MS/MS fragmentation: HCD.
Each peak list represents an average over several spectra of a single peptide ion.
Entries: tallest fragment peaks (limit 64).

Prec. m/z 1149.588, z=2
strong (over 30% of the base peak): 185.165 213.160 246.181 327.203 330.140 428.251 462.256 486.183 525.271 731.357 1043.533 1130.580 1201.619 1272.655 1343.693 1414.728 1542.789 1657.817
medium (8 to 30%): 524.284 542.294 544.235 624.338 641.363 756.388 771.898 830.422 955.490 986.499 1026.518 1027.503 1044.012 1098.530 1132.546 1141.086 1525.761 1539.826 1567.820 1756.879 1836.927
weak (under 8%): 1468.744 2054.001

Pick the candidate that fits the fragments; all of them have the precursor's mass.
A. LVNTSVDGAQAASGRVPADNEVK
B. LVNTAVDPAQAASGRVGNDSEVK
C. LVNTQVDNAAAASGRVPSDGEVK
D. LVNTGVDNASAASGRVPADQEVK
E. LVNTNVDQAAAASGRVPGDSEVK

The answer is E.

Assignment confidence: very high, 99%
Matched peaks: 185.165 a2+, 213.160 b2+, 246.181 y2+, 327.203 b3+, 330.140 internal NTN, 428.251 b4+, 462.256 y4+, 486.183 internal PGDSE, 524.284 b5-H2O+, 525.271 b5-NH3+, 542.294 b5+, 624.338 b6-NH3+, 641.363 b6+, 731.357 y7+, 756.388 b7+, 771.898 y16++, 830.422 y8+, 955.490 b9+, 1026.518 b10+, 1130.580 y11+, 1141.086 p-NH3++, 1201.619 y12+, 1272.655 y13+, 1343.693 y14+, 1414.728 y15+, 1468.744 b15+, 1525.761 y16-NH3+, 1539.826 a16+, 1542.789 y16+, 1567.820 b16+, 1657.817 y17+, 1756.879 y18+, 1836.927 b19+